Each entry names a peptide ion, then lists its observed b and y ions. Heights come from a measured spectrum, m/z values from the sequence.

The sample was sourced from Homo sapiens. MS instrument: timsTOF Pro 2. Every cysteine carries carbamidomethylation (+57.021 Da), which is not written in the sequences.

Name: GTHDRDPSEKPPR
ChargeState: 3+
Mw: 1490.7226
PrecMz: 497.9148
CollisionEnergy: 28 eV
x: [369.224, 405.727, 497.319, 498.212, 598.805, 667.334, 682.290, 713.394, 810.447, 995.418]
RelativeIntensity: [61, 57, 4, 71, 58, 63, 100, 55, 89, 28]
label: ["y3", "y7++", "y4", "b9++", "y10++", "y11++", "b6", "y6", "y7", "b9"]

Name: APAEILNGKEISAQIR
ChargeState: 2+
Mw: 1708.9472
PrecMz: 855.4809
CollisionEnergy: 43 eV
x: [369.177, 482.261, 595.345, 687.415, 709.388, 816.457, 1001.574, 1023.547, 1115.617, 1228.701, 1341.785, 1535.843]
RelativeIntensity: [65, 87, 61, 100, 86, 33, 95, 65, 38, 8, 49, 35]
label: ["b4", "b5", "b6", "y6", "b7", "y7", "y9", "b10", "y10", "y11", "y12", "b15"]

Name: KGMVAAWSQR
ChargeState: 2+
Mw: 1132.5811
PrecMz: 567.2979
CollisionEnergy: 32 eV
x: [317.164, 416.233, 487.270, 647.326, 718.363, 817.432, 948.472, 1005.493]
RelativeIntensity: [80, 69, 49, 73, 100, 89, 38, 45]
label: ["b3", "b4", "b5", "y5", "y6", "y7", "y8", "y9"]

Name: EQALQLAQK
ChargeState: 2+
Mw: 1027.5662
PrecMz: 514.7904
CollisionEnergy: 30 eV
x: [459.293, 587.351, 700.435, 754.409, 771.472, 882.468, 899.531]
RelativeIntensity: [76, 36, 100, 30, 79, 93, 47]
label: ["y4", "y5", "y6", "b7", "y7", "b8", "y8"]

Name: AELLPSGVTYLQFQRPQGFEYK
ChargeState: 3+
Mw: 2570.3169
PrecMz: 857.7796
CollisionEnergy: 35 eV
x: [314.171, 427.255, 524.308, 980.999, 1024.521, 1073.042, 1186.126]
RelativeIntensity: [78, 100, 22, 64, 92, 56, 74]
label: ["b3", "b4", "b5", "y16++", "y8", "y18++", "y20++"]

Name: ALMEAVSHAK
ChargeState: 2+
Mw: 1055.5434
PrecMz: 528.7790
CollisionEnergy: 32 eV
x: [442.241, 445.212, 541.309, 612.346, 741.389, 872.429]
RelativeIntensity: [55, 45, 100, 75, 46, 76]
label: ["y4", "b4", "y5", "y6", "y7", "y8"]